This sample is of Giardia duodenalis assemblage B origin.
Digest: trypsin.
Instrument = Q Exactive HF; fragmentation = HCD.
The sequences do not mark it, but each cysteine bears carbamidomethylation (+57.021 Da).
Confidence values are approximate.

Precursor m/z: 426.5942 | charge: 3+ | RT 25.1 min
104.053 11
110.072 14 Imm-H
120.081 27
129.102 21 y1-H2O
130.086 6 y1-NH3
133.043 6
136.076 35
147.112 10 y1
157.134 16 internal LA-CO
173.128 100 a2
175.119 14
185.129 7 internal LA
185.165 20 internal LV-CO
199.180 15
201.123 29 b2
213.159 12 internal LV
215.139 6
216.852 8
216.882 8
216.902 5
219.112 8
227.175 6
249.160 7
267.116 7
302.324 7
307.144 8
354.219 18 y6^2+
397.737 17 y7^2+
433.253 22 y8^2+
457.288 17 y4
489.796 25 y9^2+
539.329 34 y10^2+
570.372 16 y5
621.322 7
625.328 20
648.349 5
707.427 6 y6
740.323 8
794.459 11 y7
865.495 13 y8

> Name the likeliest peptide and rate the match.
SLVLASHLGRPK
P(correct): 99%

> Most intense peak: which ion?
It is a2 at m/z 173.128: the first 2 residues (SL), charge 1+, minus CO.

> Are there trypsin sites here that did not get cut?
None.

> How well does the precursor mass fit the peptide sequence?
The computed m/z is 426.5945; the error is therefore -0.6 ppm.

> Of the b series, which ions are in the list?
b2.